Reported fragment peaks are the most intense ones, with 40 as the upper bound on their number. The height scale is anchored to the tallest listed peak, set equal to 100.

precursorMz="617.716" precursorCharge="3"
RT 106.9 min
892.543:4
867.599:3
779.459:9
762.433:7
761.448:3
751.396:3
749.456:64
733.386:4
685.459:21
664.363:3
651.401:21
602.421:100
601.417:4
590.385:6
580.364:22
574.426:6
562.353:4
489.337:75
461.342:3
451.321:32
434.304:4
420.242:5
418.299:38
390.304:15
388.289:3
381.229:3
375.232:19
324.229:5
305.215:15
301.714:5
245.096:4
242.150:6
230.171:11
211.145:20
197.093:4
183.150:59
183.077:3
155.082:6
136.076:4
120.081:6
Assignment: (+304.21)-IALM(+15.99)PLLQAEK(+304.21)
Posterior probability: 99%
Modifications: a TMTpro tag on the N-terminus, oxidation on M4 and a TMTpro tag on K11
Formula: C72[13C]14H149N15[15N]4O22S
Monoisotopic mass: 1850.1196 Da
Matched intensity: 85%
Bonds covered: 9 of 10
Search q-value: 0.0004
Measured neutral mass: 1850.126 Da
Residues the ladder does not order: P5-L6
Ion assignments:
892.543:4 y5
867.599:3 unknown
779.459:9 y4
762.433:7 y4-NH3
761.448:3 y4-H2O
751.396:3 unknown
749.456:64 b4
733.386:4 unknown
685.459:21 b4-CH4SO
664.363:3 unknown
651.401:21 y3
602.421:100 b3
601.417:4 unknown
590.385:6 unknown
580.364:22 y2
574.426:6 a3
562.353:4 y2-H2O
489.337:75 b2
461.342:3 a2
451.321:32 y1
434.304:4 unknown
420.242:5 unknown
418.299:38 b1
390.304:15 a1
388.289:3 unknown
381.229:3 y4-H2O^2
375.232:19 unknown
324.229:5 internal PLL
305.215:15 cleaved tag
301.714:5 unknown
245.096:4 internal M(+15.99)P
242.150:6 internal LQ
230.171:11 unknown
211.145:20 internal PL
197.093:4 unknown
183.150:59 internal PL-CO
183.077:3 unknown
155.082:6 unknown
136.076:4 unknown
120.081:6 unknown

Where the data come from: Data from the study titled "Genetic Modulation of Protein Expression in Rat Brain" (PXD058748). Sample origin: Rattus norvegicus. Conditions of this sample: material: whole brain. Proteins were subjected to digestion with trypsin. Instrument used: Orbitrap Fusion. Fragmentation used: HCD.